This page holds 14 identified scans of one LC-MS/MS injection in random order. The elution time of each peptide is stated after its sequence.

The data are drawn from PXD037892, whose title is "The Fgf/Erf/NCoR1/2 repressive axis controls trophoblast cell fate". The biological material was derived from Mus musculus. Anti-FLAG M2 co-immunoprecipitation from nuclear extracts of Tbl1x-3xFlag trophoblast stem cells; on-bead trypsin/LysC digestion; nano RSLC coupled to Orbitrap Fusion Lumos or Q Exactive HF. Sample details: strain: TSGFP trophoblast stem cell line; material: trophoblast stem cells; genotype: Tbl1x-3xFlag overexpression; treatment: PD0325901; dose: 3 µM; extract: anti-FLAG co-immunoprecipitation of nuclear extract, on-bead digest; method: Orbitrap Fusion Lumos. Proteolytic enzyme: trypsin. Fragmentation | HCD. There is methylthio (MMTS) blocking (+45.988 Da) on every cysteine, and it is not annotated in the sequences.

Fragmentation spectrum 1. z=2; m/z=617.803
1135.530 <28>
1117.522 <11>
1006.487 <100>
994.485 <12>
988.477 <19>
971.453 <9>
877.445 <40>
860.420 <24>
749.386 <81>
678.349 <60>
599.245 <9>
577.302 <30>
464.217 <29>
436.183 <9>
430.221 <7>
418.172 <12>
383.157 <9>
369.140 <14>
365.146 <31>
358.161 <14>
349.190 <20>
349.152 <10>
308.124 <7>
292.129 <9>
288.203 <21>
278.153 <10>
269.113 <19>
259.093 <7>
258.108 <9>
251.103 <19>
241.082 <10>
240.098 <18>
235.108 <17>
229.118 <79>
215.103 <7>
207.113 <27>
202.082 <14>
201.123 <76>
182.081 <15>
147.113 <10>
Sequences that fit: {"VEEQATLDAMK": 0.99}
Fragment ions:
1135.530 <28> "y10"
1117.522 <11> "y10-H2O"
1006.487 <100> "y9"
994.485 <12> "n/a"
988.477 <19> "y9-H2O"
971.453 <9> "n/a"
877.445 <40> "y8"
860.420 <24> "y8-NH3"
749.386 <81> "y7"
678.349 <60> "y6"
599.245 <9> "n/a"
577.302 <30> "y5"
464.217 <29> "y4"
436.183 <9> "n/a"
430.221 <7> "y8-H2O(2+)"
418.172 <12> "n/a"
383.157 <9> "n/a"
369.140 <14> "n/a"
365.146 <31> "n/a"
358.161 <14> "b3"
349.190 <20> "y3"
349.152 <10> "n/a"
308.124 <7> "n/a"
292.129 <9> "n/a"
288.203 <21> "n/a"
278.153 <10> "y2"
269.113 <19> "n/a"
259.093 <7> "int EE"
258.108 <9> "int EQ"
251.103 <19> "n/a"
241.082 <10> "int EE-H2O"
240.098 <18> "int EQ-H2O"
235.108 <17> "n/a"
229.118 <79> "b2"
215.103 <7> "n/a"
207.113 <27> "n/a"
202.082 <14> "n/a"
201.123 <76> "a2"
182.081 <15> "n/a"
147.113 <10> "y1"
RT (min): 71.3

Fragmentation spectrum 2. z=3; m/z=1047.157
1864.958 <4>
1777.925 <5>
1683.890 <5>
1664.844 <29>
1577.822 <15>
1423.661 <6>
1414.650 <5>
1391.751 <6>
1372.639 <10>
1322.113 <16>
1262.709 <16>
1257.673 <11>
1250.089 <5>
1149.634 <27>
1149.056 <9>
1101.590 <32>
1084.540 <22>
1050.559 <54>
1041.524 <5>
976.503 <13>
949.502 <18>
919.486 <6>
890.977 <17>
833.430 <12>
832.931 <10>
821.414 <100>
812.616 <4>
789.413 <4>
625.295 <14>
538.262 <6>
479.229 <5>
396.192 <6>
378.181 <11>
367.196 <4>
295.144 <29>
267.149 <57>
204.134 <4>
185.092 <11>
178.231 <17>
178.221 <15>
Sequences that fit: {"FFTTGSDSESESSLSGEELVTKPVSGNYGK": 0.99}
Fragment ions:
1864.958 <4> "y18"
1777.925 <5> "y17"
1683.890 <5> "n/a"
1664.844 <29> "y16"
1577.822 <15> "y15"
1423.661 <6> "n/a"
1414.650 <5> "y28-NH3(2+)"
1391.751 <6> "y13"
1372.639 <10> "y27(2+)"
1322.113 <16> "y26(2+)"
1262.709 <16> "y12"
1257.673 <11> "n/a"
1250.089 <5> "y24(2+)"
1149.634 <27> "y11"
1149.056 <9> "y22(2+)"
1101.590 <32> "n/a"
1084.540 <22> "y21(2+)"
1050.559 <54> "y10"
1041.524 <5> "n/a"
976.503 <13> "y19(2+)"
949.502 <18> "y9"
919.486 <6> "n/a"
890.977 <17> "n/a"
833.430 <12> "y16(2+) M+1"
832.931 <10> "y16(2+)"
821.414 <100> "y8"
812.616 <4> "n/a"
789.413 <4> "y15(2+)"
625.295 <14> "y6"
538.262 <6> "y5"
479.229 <5> "b4-H2O"
396.192 <6> "b3"
378.181 <11> "b3-H2O"
367.196 <4> "y3"
295.144 <29> "b2"
267.149 <57> "a2"
204.134 <4> "y2"
185.092 <11> "n/a"
178.231 <17> "n/a"
178.221 <15> "n/a"
RT (min): 119.6

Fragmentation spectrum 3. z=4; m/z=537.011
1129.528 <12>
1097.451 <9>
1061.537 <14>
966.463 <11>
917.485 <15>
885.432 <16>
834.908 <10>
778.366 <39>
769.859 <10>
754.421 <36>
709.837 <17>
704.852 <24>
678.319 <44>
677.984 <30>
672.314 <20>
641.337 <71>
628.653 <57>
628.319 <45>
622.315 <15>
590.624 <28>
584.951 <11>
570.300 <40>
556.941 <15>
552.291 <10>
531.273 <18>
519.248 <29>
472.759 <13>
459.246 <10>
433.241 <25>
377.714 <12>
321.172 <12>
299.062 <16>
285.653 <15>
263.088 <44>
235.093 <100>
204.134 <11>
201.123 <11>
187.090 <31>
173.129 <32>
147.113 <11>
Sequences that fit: {"LCLTLHNNEGSYLAHTQGK": 0.99}
Fragment ions:
1129.528 <12> "n/a"
1097.451 <9> "n/a"
1061.537 <14> "y10"
966.463 <11> "n/a"
917.485 <15> "y8"
885.432 <16> "y16(2+)"
834.908 <10> "y15(2+)"
778.366 <39> "y14(2+)"
769.859 <10> "y14-NH3(2+)"
754.421 <36> "y7"
709.837 <17> "y13(2+)"
704.852 <24> "n/a"
678.319 <44> "y18(3+) M+1"
677.984 <30> "y18(3+)"
672.314 <20> "n/a"
641.337 <71> "y6"
628.653 <57> "y17(3+) M+1"
628.319 <45> "y17(3+)"
622.315 <15> "n/a"
590.624 <28> "y16(3+)"
584.951 <11> "n/a"
570.300 <40> "y5"
556.941 <15> "y15(3+)"
552.291 <10> "y5-H2O"
531.273 <18> "y10(2+)"
519.248 <29> "y14(3+)"
472.759 <13> "n/a"
459.246 <10> "y8(2+)"
433.241 <25> "y4"
377.714 <12> "y7(2+)"
321.172 <12> "y6(2+)"
299.062 <16> "n/a"
285.653 <15> "y5(2+)"
263.088 <44> "b2"
235.093 <100> "a2"
204.134 <11> "y2"
201.123 <11> "n/a"
187.090 <31> "n/a"
173.129 <32> "n/a"
147.113 <11> "y1"
RT (min): 91.2

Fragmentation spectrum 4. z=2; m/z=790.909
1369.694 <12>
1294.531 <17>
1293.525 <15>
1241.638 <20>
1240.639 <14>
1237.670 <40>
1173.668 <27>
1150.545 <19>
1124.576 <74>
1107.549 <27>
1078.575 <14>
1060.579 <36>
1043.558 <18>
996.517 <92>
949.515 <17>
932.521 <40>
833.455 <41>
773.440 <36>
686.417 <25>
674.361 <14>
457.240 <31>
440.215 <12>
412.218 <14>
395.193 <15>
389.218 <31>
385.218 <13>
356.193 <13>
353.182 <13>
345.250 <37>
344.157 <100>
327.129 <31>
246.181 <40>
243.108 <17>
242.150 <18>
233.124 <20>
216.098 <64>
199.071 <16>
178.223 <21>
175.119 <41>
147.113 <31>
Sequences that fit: {"TNQLQYM(+15.99)QNVVVK": 0.99}
Fragment ions:
1369.694 <12> "n/a"
1294.531 <17> "n/a"
1293.525 <15> "n/a"
1241.638 <20> "n/a"
1240.639 <14> "n/a"
1237.670 <40> "y10"
1173.668 <27> "y10-CH4SO"
1150.545 <19> "n/a"
1124.576 <74> "y9"
1107.549 <27> "y9-NH3"
1078.575 <14> "n/a"
1060.579 <36> "y9-CH4SO"
1043.558 <18> "n/a"
996.517 <92> "y8"
949.515 <17> "n/a"
932.521 <40> "y8-CH4SO"
833.455 <41> "y7"
773.440 <36> "n/a"
686.417 <25> "y6"
674.361 <14> "n/a"
457.240 <31> "b4"
440.215 <12> "b4-NH3"
412.218 <14> "n/a"
395.193 <15> "n/a"
389.218 <31> "n/a"
385.218 <13> "n/a"
356.193 <13> "int NQL"
353.182 <13> "n/a"
345.250 <37> "y3"
344.157 <100> "b3"
327.129 <31> "b3-NH3"
246.181 <40> "y2"
243.108 <17> "int NQ"
242.150 <18> "int QL"
233.124 <20> "n/a"
216.098 <64> "b2"
199.071 <16> "b2-NH3"
178.223 <21> "n/a"
175.119 <41> "n/a"
147.113 <31> "y1"
RT (min): 77.6

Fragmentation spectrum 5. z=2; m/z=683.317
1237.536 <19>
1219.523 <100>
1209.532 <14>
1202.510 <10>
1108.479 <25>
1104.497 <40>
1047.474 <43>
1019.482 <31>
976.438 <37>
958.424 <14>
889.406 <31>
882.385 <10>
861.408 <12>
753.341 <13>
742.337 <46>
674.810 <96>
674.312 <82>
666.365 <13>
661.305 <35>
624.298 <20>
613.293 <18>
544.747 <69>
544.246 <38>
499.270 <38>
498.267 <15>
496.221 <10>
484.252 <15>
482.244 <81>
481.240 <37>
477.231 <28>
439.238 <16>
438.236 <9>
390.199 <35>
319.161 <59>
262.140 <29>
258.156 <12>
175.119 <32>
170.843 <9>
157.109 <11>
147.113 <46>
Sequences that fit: {"RTPEEEFSAGDK": 0.99}
Fragment ions:
1237.536 <19> "n/a"
1219.523 <100> "b11"
1209.532 <14> "y11"
1202.510 <10> "n/a"
1108.479 <25> "y10"
1104.497 <40> "b10"
1047.474 <43> "b9"
1019.482 <31> "a9"
976.438 <37> "b8"
958.424 <14> "b8-H2O"
889.406 <31> "b7"
882.385 <10> "y8"
861.408 <12> "a7"
753.341 <13> "y7"
742.337 <46> "b6"
674.810 <96> "precursor-NH3(2+)"
674.312 <82> "precursor-H2O(2+)"
666.365 <13> "n/a"
661.305 <35> "n/a"
624.298 <20> "y6"
613.293 <18> "b5"
544.747 <69> "n/a"
544.246 <38> "n/a"
499.270 <38> "n/a"
498.267 <15> "n/a"
496.221 <10> "n/a"
484.252 <15> "b4"
482.244 <81> "n/a"
481.240 <37> "n/a"
477.231 <28> "y5"
439.238 <16> "n/a"
438.236 <9> "n/a"
390.199 <35> "y4"
319.161 <59> "y3"
262.140 <29> "y2"
258.156 <12> "b2"
175.119 <32> "n/a"
170.843 <9> "n/a"
157.109 <11> "n/a"
147.113 <46> "y1"
RT (min): 48.4

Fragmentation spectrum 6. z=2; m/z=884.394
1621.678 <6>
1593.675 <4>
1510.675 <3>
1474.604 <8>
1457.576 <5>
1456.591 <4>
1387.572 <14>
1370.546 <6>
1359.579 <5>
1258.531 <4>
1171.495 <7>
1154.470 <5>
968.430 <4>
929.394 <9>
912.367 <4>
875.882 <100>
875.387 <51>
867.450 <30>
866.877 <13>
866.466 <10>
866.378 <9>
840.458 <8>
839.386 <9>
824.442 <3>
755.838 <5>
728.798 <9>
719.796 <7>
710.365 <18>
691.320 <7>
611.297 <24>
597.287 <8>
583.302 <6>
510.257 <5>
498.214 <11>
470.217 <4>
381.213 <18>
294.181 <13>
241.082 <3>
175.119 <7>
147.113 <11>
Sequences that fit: {"QEEERQEGGQSESFK": 0.99}
Fragment ions:
1621.678 <6> "b14"
1593.675 <4> "a14"
1510.675 <3> "y13"
1474.604 <8> "b13"
1457.576 <5> "b13-NH3"
1456.591 <4> "b13-H2O"
1387.572 <14> "b12"
1370.546 <6> "b12-NH3"
1359.579 <5> "a12"
1258.531 <4> "b11"
1171.495 <7> "b10"
1154.470 <5> "b10-NH3"
968.430 <4> "y9"
929.394 <9> "b7"
912.367 <4> "b7-NH3"
875.882 <100> "precursor-NH3(2+)"
875.387 <51> "precursor-H2O(2+)"
867.450 <30> "n/a"
866.877 <13> "n/a"
866.466 <10> "n/a"
866.378 <9> "n/a"
840.458 <8> "n/a"
839.386 <9> "y8"
824.442 <3> "n/a"
755.838 <5> "y13(2+)"
728.798 <9> "b13-H2O(2+)"
719.796 <7> "n/a"
710.365 <18> "n/a"
691.320 <7> "y12(2+)"
611.297 <24> "n/a"
597.287 <8> "y5"
583.302 <6> "n/a"
510.257 <5> "y4"
498.214 <11> "n/a"
470.217 <4> "n/a"
381.213 <18> "y3"
294.181 <13> "y2"
241.082 <3> "b2-NH3"
175.119 <7> "n/a"
147.113 <11> "y1"
RT (min): 28.6

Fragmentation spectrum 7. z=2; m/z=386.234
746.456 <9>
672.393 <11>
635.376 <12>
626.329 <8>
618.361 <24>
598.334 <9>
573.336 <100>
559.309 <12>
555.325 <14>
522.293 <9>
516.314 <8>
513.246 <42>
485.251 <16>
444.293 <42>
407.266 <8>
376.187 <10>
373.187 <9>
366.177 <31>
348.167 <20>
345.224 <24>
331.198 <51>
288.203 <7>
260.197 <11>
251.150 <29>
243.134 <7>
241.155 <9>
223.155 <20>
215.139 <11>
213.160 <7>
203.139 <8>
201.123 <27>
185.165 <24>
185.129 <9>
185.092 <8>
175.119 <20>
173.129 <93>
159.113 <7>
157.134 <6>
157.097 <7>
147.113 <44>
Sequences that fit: {"VLDIPSK": 0.85}
Fragment ions:
746.456 <9> "n/a"
672.393 <11> "y6"
635.376 <12> "n/a"
626.329 <8> "n/a"
618.361 <24> "n/a"
598.334 <9> "n/a"
573.336 <100> "n/a"
559.309 <12> "y5"
555.325 <14> "n/a"
522.293 <9> "n/a"
516.314 <8> "n/a"
513.246 <42> "n/a"
485.251 <16> "n/a"
444.293 <42> "n/a"
407.266 <8> "n/a"
376.187 <10> "n/a"
373.187 <9> "n/a"
366.177 <31> "n/a"
348.167 <20> "n/a"
345.224 <24> "n/a"
331.198 <51> "y3"
288.203 <7> "n/a"
260.197 <11> "n/a"
251.150 <29> "n/a"
243.134 <7> "n/a"
241.155 <9> "n/a"
223.155 <20> "n/a"
215.139 <11> "n/a"
213.160 <7> "b2"
203.139 <8> "n/a"
201.123 <27> "n/a"
185.165 <24> "a2"
185.129 <9> "n/a"
185.092 <8> "n/a"
175.119 <20> "n/a"
173.129 <93> "n/a"
159.113 <7> "n/a"
157.134 <6> "n/a"
157.097 <7> "n/a"
147.113 <44> "y1"
RT (min): 65.2

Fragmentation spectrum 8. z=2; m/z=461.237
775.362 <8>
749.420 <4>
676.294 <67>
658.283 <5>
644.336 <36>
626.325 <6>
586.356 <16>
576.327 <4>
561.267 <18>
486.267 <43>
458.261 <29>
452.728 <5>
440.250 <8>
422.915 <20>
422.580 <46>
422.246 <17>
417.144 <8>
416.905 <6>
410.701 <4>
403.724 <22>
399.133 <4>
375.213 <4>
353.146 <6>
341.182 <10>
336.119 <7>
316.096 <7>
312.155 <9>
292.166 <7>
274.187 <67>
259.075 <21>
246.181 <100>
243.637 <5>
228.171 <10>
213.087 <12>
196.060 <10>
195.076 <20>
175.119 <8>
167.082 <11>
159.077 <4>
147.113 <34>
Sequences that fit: {"DGYKPDVK": 0.99}
Fragment ions:
775.362 <8> "b7"
749.420 <4> "y6"
676.294 <67> "b6"
658.283 <5> "b6-H2O"
644.336 <36> "n/a"
626.325 <6> "n/a"
586.356 <16> "y5"
576.327 <4> "n/a"
561.267 <18> "b5"
486.267 <43> "n/a"
458.261 <29> "y4"
452.728 <5> "precursor-NH3(2+)"
440.250 <8> "y4-H2O"
422.915 <20> "n/a"
422.580 <46> "n/a"
422.246 <17> "n/a"
417.144 <8> "n/a"
416.905 <6> "n/a"
410.701 <4> "n/a"
403.724 <22> "y7(2+)"
399.133 <4> "n/a"
375.213 <4> "y6(2+)"
353.146 <6> "n/a"
341.182 <10> "int KPD"
336.119 <7> "b3"
316.096 <7> "n/a"
312.155 <9> "int PDV"
292.166 <7> "int YK"
274.187 <67> "n/a"
259.075 <21> "n/a"
246.181 <100> "y2"
243.637 <5> "n/a"
228.171 <10> "y2-H2O"
213.087 <12> "int PD"
196.060 <10> "n/a"
195.076 <20> "n/a"
175.119 <8> "n/a"
167.082 <11> "n/a"
159.077 <4> "n/a"
147.113 <34> "y1"
RT (min): 28.5

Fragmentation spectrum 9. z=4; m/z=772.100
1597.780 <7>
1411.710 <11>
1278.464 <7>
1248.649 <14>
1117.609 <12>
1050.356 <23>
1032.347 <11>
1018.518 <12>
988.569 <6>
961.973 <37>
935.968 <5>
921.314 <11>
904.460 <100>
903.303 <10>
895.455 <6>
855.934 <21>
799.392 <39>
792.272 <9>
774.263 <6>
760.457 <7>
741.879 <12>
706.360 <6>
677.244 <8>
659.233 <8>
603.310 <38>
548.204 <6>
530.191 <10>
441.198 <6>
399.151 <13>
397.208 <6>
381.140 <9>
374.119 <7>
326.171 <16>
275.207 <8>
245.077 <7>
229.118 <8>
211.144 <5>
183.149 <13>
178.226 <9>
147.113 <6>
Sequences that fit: {"EGTEMEDEELDPLDAYMEEVKEEVKK": 0.99}
Fragment ions:
1597.780 <7> "y13"
1411.710 <11> "y11"
1278.464 <7> "b11"
1248.649 <14> "y10"
1117.609 <12> "y9"
1050.356 <23> "b9"
1032.347 <11> "b9-H2O"
1018.518 <12> "y17(2+)"
988.569 <6> "y8"
961.973 <37> "y16(2+)"
935.968 <5> "n/a"
921.314 <11> "b8"
904.460 <100> "y15(2+)"
903.303 <10> "b8-H2O"
895.455 <6> "y15-H2O(2+)"
855.934 <21> "y14(2+)"
799.392 <39> "y13(2+)"
792.272 <9> "b7"
774.263 <6> "b7-H2O"
760.457 <7> "y6"
741.879 <12> "y12(2+)"
706.360 <6> "y11(2+)"
677.244 <8> "b6"
659.233 <8> "b6-H2O"
603.310 <38> "y15(3+)"
548.204 <6> "b5"
530.191 <10> "b5-H2O"
441.198 <6> "int DPLD"
399.151 <13> "b4-H2O"
397.208 <6> "int PLDA"
381.140 <9> "n/a"
374.119 <7> "int EDE"
326.171 <16> "int LDP"
275.207 <8> "y2"
245.077 <7> "int ED"
229.118 <8> "int LD"
211.144 <5> "int PL"
183.149 <13> "int PL-CO"
178.226 <9> "n/a"
147.113 <6> "y1"
RT (min): 159.7

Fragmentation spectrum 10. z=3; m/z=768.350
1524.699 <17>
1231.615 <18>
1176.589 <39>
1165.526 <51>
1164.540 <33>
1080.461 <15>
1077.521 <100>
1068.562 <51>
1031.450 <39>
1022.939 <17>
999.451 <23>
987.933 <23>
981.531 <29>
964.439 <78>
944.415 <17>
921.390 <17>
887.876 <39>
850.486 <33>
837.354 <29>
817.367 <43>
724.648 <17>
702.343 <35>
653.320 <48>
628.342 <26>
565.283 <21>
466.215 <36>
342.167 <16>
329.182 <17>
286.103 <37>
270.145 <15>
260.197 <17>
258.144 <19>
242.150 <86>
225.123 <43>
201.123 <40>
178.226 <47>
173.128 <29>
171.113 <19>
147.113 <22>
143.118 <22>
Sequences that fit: {"LQSSLTCNSM(+15.99)VLFDHVGCLK": 0.99}
Fragment ions:
1524.699 <17> "y13"
1231.615 <18> "n/a"
1176.589 <39> "y10"
1165.526 <51> "n/a"
1164.540 <33> "n/a"
1080.461 <15> "n/a"
1077.521 <100> "y9"
1068.562 <51> "n/a"
1031.450 <39> "y18(2+)"
1022.939 <17> "y18-NH3(2+)"
999.451 <23> "y18-CH4SO(2+)"
987.933 <23> "y17(2+)"
981.531 <29> "n/a"
964.439 <78> "y8"
944.415 <17> "y16(2+)"
921.390 <17> "n/a"
887.876 <39> "y15(2+)"
850.486 <33> "n/a"
837.354 <29> "y14(2+)"
817.367 <43> "y7"
724.648 <17> "n/a"
702.343 <35> "y6"
653.320 <48> "n/a"
628.342 <26> "n/a"
565.283 <21> "y5"
466.215 <36> "y4"
342.167 <16> "n/a"
329.182 <17> "b3"
286.103 <37> "n/a"
270.145 <15> "n/a"
260.197 <17> "y2"
258.144 <19> "n/a"
242.150 <86> "b2"
225.123 <43> "b2-NH3"
201.123 <40> "int SL"
178.226 <47> "n/a"
173.128 <29> "int SL-CO"
171.113 <19> "n/a"
147.113 <22> "y1"
143.118 <22> "n/a"
RT (min): 154.7

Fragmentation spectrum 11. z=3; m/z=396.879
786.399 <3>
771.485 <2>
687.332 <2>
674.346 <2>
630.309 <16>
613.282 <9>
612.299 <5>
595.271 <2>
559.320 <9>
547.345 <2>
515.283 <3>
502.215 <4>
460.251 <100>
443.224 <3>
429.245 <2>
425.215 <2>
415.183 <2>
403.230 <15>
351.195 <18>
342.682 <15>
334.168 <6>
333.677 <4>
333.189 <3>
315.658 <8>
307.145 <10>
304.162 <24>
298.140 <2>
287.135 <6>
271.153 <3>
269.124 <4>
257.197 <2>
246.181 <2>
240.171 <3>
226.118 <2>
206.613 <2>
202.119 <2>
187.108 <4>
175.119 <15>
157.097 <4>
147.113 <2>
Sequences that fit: {"KKEEDVGVER": 0.99}
Fragment ions:
786.399 <3> "b7"
771.485 <2> "n/a"
687.332 <2> "n/a"
674.346 <2> "y6"
630.309 <16> "b5"
613.282 <9> "b5-NH3"
612.299 <5> "b5-H2O"
595.271 <2> "n/a"
559.320 <9> "y5"
547.345 <2> "n/a"
515.283 <3> "b4"
502.215 <4> "int KEED"
460.251 <100> "y4"
443.224 <3> "y4-NH3"
429.245 <2> "n/a"
425.215 <2> "n/a"
415.183 <2> "n/a"
403.230 <15> "y3"
351.195 <18> "n/a"
342.682 <15> "n/a"
334.168 <6> "n/a"
333.677 <4> "n/a"
333.189 <3> "n/a"
315.658 <8> "b5(2+)"
307.145 <10> "b5-NH3(2+)"
304.162 <24> "y2"
298.140 <2> "n/a"
287.135 <6> "y2-NH3"
271.153 <3> "n/a"
269.124 <4> "n/a"
257.197 <2> "b2"
246.181 <2> "n/a"
240.171 <3> "b2-NH3"
226.118 <2> "n/a"
206.613 <2> "n/a"
202.119 <2> "y3(2+)"
187.108 <4> "n/a"
175.119 <15> "y1"
157.097 <4> "int VG"
147.113 <2> "n/a"
RT (min): 14.5

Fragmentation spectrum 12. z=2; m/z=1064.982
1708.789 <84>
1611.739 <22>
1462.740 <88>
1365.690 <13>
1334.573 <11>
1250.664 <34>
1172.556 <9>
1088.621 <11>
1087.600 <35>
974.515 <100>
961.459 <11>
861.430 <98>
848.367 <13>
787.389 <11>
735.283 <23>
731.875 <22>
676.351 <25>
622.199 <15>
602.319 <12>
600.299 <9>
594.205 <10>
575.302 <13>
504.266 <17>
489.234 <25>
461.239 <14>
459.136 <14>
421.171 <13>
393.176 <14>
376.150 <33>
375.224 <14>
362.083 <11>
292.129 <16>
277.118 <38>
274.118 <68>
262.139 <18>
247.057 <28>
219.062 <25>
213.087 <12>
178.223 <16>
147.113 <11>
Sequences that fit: {"GSFEPCPDYILGQTAEIDK": 0.99}
Fragment ions:
1708.789 <84> "y15"
1611.739 <22> "y14"
1462.740 <88> "y13"
1365.690 <13> "y12"
1334.573 <11> "n/a"
1250.664 <34> "y11"
1172.556 <9> "n/a"
1088.621 <11> "n/a"
1087.600 <35> "y10"
974.515 <100> "y9"
961.459 <11> "n/a"
861.430 <98> "y8"
848.367 <13> "n/a"
787.389 <11> "y7-NH3"
735.283 <23> "int PCPDYI"
731.875 <22> "y13(2+)"
676.351 <25> "y6"
622.199 <15> "int PCPDY"
602.319 <12> "int PDYIL"
600.299 <9> "n/a"
594.205 <10> "n/a"
575.302 <13> "y5"
504.266 <17> "y4"
489.234 <25> "int PDYI"
461.239 <14> "n/a"
459.136 <14> "int PCPD"
421.171 <13> "b4"
393.176 <14> "a4"
376.150 <33> "int PDY"
375.224 <14> "y3"
362.083 <11> "int CPD"
292.129 <16> "b3"
277.118 <38> "int FE"
274.118 <68> "b3-H2O"
262.139 <18> "y2"
247.057 <28> "int PC"
219.062 <25> "int PC-CO"
213.087 <12> "int PD"
178.223 <16> "n/a"
147.113 <11> "y1"
RT (min): 165.8

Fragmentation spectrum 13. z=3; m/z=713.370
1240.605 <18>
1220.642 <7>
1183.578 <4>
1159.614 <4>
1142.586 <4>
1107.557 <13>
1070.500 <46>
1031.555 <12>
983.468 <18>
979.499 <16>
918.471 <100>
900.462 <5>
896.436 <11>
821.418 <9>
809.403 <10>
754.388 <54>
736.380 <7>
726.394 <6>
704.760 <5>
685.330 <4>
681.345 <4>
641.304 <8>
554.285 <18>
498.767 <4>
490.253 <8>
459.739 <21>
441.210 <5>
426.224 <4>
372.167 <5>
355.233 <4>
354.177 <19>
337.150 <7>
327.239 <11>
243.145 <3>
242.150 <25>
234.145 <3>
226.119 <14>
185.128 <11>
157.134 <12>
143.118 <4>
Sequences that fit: {"FSHPTALPQQLPSQQLMSK": 0.99}
Fragment ions:
1240.605 <18> "n/a"
1220.642 <7> "b11"
1183.578 <4> "n/a"
1159.614 <4> "y10"
1142.586 <4> "y10-NH3"
1107.557 <13> "b10"
1070.500 <46> "n/a"
1031.555 <12> "y9"
983.468 <18> "n/a"
979.499 <16> "b9"
918.471 <100> "y8"
900.462 <5> "y8-H2O"
896.436 <11> "n/a"
821.418 <9> "y7"
809.403 <10> "n/a"
754.388 <54> "b7"
736.380 <7> "b7-H2O"
726.394 <6> "a7"
704.760 <5> "n/a"
685.330 <4> "int PSQQLM"
681.345 <4> "n/a"
641.304 <8> "b6"
554.285 <18> "b10(2+)"
498.767 <4> "n/a"
490.253 <8> "b9(2+)"
459.739 <21> "y8(2+)"
441.210 <5> "int PSQQ"
426.224 <4> "b8(2+)"
372.167 <5> "b3"
355.233 <4> "n/a"
354.177 <19> "int PQQ"
337.150 <7> "n/a"
327.239 <11> "n/a"
243.145 <3> "n/a"
242.150 <25> "n/a"
234.145 <3> "y2"
226.119 <14> "int PQ"
185.128 <11> "n/a"
157.134 <12> "n/a"
143.118 <4> "n/a"
Another precursor seems to contribute: ALGLSSSGAYEELK [z=2] - b2 185.128, b3 242.150, b4 355.233, y5 681.345, y7 809.403, y8 896.436, y9 983.468, y10 1070.500, y11 1183.578, y12 1240.605
RT (min): 103.6

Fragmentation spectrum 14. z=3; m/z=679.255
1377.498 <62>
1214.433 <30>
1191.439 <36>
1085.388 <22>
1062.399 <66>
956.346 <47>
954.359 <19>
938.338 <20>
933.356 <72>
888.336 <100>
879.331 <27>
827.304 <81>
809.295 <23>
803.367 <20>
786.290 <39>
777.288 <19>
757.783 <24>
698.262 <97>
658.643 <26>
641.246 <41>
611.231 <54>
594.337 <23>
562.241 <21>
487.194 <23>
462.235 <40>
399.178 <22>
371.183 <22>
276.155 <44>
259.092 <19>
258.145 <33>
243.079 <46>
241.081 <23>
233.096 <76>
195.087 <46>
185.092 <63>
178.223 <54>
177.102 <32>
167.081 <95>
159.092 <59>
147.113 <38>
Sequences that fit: {"EMGFGHYEEEESCWEK": 0.99}
Fragment ions:
1377.498 <62> "y10"
1214.433 <30> "y9"
1191.439 <36> "b10-H2O"
1085.388 <22> "y8"
1062.399 <66> "b9-H2O"
956.346 <47> "y7"
954.359 <19> "n/a"
938.338 <20> "y7-H2O"
933.356 <72> "b8-H2O"
888.336 <100> "y14(2+)"
879.331 <27> "y14-H2O(2+)"
827.304 <81> "y6"
809.295 <23> "y6-H2O"
803.367 <20> "n/a"
786.290 <39> "y12(2+)"
777.288 <19> "y12-H2O(2+)"
757.783 <24> "y11(2+)"
698.262 <97> "y5"
658.643 <26> "n/a"
641.246 <41> "b6-H2O"
611.231 <54> "y4"
594.337 <23> "n/a"
562.241 <21> "n/a"
487.194 <23> "int GHYE"
462.235 <40> "y3"
399.178 <22> "int GFGH"
371.183 <22> "n/a"
276.155 <44> "y2"
259.092 <19> "int EE"
258.145 <33> "y2-H2O"
243.079 <46> "b2-H2O"
241.081 <23> "int EE-H2O"
233.096 <76> "a2"
195.087 <46> "int GH"
185.092 <63> "n/a"
178.223 <54> "n/a"
177.102 <32> "n/a"
167.081 <95> "n/a"
159.092 <59> "immonium W"
147.113 <38> "y1"
RT (min): 120.0